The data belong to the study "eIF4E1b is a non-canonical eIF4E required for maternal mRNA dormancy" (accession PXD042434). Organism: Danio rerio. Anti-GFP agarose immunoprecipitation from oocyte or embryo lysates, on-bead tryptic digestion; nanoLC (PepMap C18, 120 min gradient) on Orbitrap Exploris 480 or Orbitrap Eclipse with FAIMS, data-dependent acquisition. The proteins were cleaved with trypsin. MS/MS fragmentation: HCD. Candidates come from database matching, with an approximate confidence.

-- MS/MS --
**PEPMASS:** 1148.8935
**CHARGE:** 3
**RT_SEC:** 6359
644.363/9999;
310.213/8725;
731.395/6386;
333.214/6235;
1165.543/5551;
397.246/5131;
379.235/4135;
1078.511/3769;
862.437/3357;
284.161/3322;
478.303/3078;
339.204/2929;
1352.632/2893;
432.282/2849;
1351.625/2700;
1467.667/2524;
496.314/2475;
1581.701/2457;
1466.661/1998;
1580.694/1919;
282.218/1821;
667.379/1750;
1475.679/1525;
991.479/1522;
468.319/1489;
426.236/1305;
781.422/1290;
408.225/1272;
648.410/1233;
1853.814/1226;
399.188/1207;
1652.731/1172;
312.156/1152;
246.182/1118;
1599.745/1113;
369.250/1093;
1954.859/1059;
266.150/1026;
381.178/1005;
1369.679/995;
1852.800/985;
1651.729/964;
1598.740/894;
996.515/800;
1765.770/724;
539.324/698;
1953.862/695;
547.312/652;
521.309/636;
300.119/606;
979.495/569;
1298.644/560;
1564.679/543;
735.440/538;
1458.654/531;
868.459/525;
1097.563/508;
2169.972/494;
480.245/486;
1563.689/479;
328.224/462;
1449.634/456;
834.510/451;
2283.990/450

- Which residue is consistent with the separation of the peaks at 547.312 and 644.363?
  The two peaks differ by 97.051; this matches proline (P), residue mass 97.053.

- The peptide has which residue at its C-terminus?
  Lysine, symbol K.

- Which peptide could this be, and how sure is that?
  SVPLVPQLSLQNSQTSNANDWSSEMSPDVSVK
Estimated confidence: 99%
Competing matches: none close

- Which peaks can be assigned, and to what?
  {"246.182": "y(2)", "333.214": "y(3)", "432.282": "y(4)", "547.312": "y(5)", "644.363": "y(6)", "731.395": "y(7)", "862.437": "y(8)", "991.479": "y(9)", "1078.511": "y(10)", "1165.543": "y(11)", "1351.625": "y(12)", "1466.661": "y(13)", "1580.694": "y(14)", "1651.729": "y(15)", "1765.770": "y(16)", "1852.800": "y(17)", "1953.862": "y(18)", "284.161": "b(3)", "397.246": "b(4)", "496.314": "b(5)", "834.510": "b(8)", "1449.634": "y(13)-NH3", "266.150": "b(3)-H2O", "379.235": "b(4)-H2O", "478.303": "b(5)-H2O", "369.250": "a(4)", "468.319": "a(5)", "300.119": "SPD internal", "310.213": "VPL internal", "312.156": "PDV internal", "339.204": "PQL internal", "399.188": "SPDV internal", "426.236": "PQLS internal", "539.324": "PQLSL internal", "648.410": "PLVPQL internal", "667.379": "PQLSLQ internal", "1352.632": "y(12) 13C", "1467.667": "y(13) 13C", "1581.701": "y(14) 13C", "1652.731": "y(15) 13C", "1853.814": "y(17) 13C", "1954.859": "y(18) 13C"}

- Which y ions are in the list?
  y2, y3, y4, y5, y6, y7, y8, y9, y10, y11, y12, y13, y14, y15, y16, y17 and y18.

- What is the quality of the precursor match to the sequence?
  Calc. m/z 1148.8911, error +2.1 ppm.